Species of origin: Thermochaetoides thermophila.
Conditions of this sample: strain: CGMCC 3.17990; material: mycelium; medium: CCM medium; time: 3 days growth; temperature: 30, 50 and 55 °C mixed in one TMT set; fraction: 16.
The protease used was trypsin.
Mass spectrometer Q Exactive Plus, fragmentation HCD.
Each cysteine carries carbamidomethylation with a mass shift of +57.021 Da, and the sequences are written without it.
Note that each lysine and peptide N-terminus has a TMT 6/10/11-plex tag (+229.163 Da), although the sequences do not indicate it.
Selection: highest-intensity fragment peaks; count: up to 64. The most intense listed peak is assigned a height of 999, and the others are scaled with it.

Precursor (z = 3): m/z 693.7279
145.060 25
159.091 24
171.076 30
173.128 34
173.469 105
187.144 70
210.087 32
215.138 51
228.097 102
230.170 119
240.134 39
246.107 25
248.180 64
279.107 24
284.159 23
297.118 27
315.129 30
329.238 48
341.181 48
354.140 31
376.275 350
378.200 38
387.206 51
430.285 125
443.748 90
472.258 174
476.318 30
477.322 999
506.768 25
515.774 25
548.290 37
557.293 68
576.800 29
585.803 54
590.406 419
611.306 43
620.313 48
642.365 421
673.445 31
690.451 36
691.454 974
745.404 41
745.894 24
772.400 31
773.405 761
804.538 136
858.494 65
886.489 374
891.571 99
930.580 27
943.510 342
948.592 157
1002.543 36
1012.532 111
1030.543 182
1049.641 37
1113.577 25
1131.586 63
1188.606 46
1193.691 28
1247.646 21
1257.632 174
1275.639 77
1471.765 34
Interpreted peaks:
376.275  y1
477.322  y2
590.406  y3
691.454  y4
804.538  y5
891.571  y6
948.592  y7
1049.641  y8
1193.691  y10
329.238  b1
430.285  b2
642.365  b4
773.405  b5
886.489  b6
943.510  b7
1030.543  b8
1131.586  b9
1188.606  b10
1275.639  b11
673.445  y4-H2O
930.580  y7-H2O
1012.532  b8-H2O
1113.577  b9-H2O
1257.632  b11-H2O
1471.765  b13-H2O
858.494  a6
1002.543  a8
1247.646  a11
145.060  int GS
187.144  int IT-CO
215.138  int IT
228.097  int GST-H2O
246.107  int GST
230.170  whole tag
Rank 1: VTPDMLGSTGSITITK
Estimated confidence: near certain
PTMs: only the fixed ones
Chemical formula: C85[13C]8H161N19[15N]2O29S
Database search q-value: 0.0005
Protein: Mitochondrial heat shock protein 60-like protein (CTHT_0006080, G0RYB3)
Protein positions: 338-353
Organism: Chaetomium thermophilum
Neutral mass: 2078.162 Da